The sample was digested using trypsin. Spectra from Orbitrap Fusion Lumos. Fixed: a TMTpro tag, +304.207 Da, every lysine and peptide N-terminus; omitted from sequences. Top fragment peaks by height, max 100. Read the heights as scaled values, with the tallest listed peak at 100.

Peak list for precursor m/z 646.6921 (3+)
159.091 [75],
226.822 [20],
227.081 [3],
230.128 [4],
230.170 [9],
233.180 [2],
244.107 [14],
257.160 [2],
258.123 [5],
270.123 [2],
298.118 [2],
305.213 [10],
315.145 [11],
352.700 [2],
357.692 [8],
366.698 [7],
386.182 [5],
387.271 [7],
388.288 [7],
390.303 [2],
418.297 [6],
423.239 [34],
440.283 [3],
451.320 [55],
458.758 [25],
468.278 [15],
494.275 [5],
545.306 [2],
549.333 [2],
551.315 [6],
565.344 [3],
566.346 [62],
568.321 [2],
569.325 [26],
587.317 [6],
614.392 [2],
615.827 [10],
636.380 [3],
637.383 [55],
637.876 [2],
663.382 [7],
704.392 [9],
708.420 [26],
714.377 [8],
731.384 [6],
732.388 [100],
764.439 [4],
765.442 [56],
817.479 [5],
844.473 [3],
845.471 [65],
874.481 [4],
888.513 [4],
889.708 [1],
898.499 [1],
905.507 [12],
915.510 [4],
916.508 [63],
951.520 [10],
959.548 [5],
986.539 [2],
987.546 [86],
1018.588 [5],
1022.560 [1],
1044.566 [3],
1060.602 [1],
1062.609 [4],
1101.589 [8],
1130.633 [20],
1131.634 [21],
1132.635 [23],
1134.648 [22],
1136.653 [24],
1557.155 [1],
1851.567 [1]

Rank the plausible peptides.
YTYLAAWGAADK
How sure: secure, 99%
Alternative assignments: none

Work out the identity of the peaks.
451.32 [y1 +K], 566.35 [y2 +D], 637.38 [y3 +A], 708.42 [y4 +A], 765.44 [y5 +G], 951.52 [y6 +W], 1022.56 [y7 +A], 468.28 [b1 +Y], 569.33 [b2 +T], 732.39 [b3 +Y], 845.47 [b4 +L], 916.51 [b5 +A], 987.55 [b6 +A], 551.32 [b2-H2O], 714.38 [b3-H2O], 898.50 [b5-H2O], 440.28 [a1], 704.39 [a3], 817.48 [a4], 888.51 [a5], 959.55 [a6], 230.13 [int. AW-CO], 244.11 [int. WG], 258.12 [int. AW], 315.15 [int. AWG], 386.18 [int. AAWG], 159.09 [immonium W], 305.21 [tag ion]
Apparently also in the isolation window: LMNLELVR/2 at m/z 646.39, with 387.27 [y3], 663.38 [b3], 874.48 [y7], 905.51 [b5], 1018.59 [b6]